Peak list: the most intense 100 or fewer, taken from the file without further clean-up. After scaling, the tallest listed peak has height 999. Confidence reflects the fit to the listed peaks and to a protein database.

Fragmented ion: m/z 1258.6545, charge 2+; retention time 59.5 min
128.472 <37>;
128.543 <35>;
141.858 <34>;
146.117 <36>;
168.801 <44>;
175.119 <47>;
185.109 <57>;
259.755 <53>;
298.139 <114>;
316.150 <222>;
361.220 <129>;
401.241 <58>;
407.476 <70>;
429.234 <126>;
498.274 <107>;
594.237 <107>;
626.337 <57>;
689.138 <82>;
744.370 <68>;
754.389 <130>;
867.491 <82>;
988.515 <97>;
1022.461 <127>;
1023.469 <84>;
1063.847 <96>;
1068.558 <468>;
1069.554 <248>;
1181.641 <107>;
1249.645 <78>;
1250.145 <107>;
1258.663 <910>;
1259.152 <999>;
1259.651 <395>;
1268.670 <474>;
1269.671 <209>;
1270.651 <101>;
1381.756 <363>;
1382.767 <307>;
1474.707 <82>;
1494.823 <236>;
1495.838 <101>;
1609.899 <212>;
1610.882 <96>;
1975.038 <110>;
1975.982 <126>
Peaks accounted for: 175.119 is y1 +R, 361.220 is y3 +SV, 498.274 is y4 +H, 626.337 is y5 +Q, 754.389 is y6 +Q, 867.491 is y7 +I, 1068.558 is y9 +SN, 1181.641 is y10 +L, 1268.670 is y11 +S, 1381.756 is y12 +L, 1494.823 is y13 +I, 316.150 is b3 +LDS, 429.234 is b4 +L, 744.370 is b7 +LSD, 1022.461 is b9 +YD, 298.139 is b3-H2O, 401.241 is a4, 1249.645 is parent-H2O^2, 1023.469 is b9+i, 1069.554 is y9+i, 1250.145 is parent-H2O^2+i, 1269.671 is y11+i, 1382.767 is y12+i, 1495.838 is y13+i
Candidates:
1) LDSLLSDYDILSLSNIQQHSVR [99%]
Elemental formula: C109H178N30O38
Precursor error: +1.0 ppm

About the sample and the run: Organism of origin: Homo sapiens. Protein cleavage by trypsin. Tandem mass spectra were obtained by HCD.